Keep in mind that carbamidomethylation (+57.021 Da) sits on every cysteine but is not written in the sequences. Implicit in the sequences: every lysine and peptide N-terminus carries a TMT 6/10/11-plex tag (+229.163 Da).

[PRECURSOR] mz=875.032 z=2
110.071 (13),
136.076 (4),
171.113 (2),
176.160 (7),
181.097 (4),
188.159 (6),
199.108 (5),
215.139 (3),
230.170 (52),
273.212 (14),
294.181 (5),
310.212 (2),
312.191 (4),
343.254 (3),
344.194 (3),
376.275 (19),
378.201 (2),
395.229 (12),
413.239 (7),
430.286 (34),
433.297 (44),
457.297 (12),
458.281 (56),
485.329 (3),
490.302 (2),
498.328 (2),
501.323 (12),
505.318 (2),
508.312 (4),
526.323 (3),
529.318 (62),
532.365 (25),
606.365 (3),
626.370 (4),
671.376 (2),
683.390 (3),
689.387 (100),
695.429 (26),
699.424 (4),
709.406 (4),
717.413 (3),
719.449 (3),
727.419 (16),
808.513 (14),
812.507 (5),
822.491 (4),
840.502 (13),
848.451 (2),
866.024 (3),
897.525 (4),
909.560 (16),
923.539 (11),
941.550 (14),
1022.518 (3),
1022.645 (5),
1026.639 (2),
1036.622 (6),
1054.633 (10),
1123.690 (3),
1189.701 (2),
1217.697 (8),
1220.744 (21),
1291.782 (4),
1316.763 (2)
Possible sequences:
- DIAPTLTLYVGK (98%)
Modified residues: only the fixed ones; Formula: C76[13C]8H139N15[15N]2O22; Matched intensity: 86%; Bonds covered: 10 of 11
Marked peaks: immonium Y 136.076, internal PT-CO 171.113, internal PT-H2O 181.097, internal PT 199.108, internal TL 215.139, intact tag 230.170, internal PTL-H2O 294.181, internal PTL 312.191, y1 376.275, internal TLY 378.201, internal PTLT 413.239, a2 430.286, y2 433.297, b2 458.281, a3 501.323, internal PTLTL 526.323, b3 529.318, y3 532.365, b4 626.370, internal PTLTLY 689.387, y4 695.429, a5 699.424, b5-H2O 709.406, b5 727.419, y5 808.513, a6 812.507, b6-H2O 822.491, b6 840.502, precursor-H2O++ 866.024, y6 909.560, b7-H2O 923.539, b7 941.550, y7 1022.645, a8 1026.639, b8-H2O 1036.622, b8 1054.633, y8 1123.690, a9 1189.701, b9 1217.697, y9 1220.744, y10 1291.782, b10 1316.763

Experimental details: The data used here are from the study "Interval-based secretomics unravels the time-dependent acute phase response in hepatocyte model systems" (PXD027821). Organism(s): Homo sapiens. The sample: material: secretome (cell culture supernatant). Digestion was done with trypsin. The data come from Q Exactive.